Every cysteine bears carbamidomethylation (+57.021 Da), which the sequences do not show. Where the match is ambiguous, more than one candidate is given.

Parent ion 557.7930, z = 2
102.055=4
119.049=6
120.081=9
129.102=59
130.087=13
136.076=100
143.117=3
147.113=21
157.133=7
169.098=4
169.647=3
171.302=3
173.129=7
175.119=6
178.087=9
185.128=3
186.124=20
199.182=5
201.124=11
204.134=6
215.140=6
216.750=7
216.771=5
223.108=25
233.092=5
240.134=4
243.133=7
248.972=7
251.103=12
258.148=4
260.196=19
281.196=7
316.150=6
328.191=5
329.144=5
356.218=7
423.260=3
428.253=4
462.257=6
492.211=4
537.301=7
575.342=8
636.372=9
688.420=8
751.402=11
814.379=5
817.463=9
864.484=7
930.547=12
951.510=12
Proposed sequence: YSLDVNYIK, 0.99
Calculated mass: 1113.5706 Da; Explained intensity: 63%; Cleavages seen: 8 of 8; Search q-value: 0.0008; Organism: Anncaliia algerae; Measured neutral mass: 1113.571 Da; Residues the ladder does not order: none
Marked peaks: 129.102 = y1-H2O; 130.087 = y1-NH3; 136.076 = imm(Y); 147.113 = y1; 173.129 = internal SL-CO; 201.124 = internal SL; 223.108 = a2; 233.092 = b2-H2O; 251.103 = b2; 260.196 = y2; 316.150 = internal SLD; 329.144 = internal DVN; 423.260 = y3; 492.211 = internal DVNY; 537.301 = y4; 636.372 = y5; 751.402 = y6; 864.484 = y7; 951.510 = y8

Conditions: Source organism: Anncaliia algerae. Recorded for this sample: material: purified polar tubes from germinated spores; extract: total extract: 2.5% SDS with 100 mM DTT. For digestion, trypsin was used. These are HCD spectra acquired on Q Exactive HF.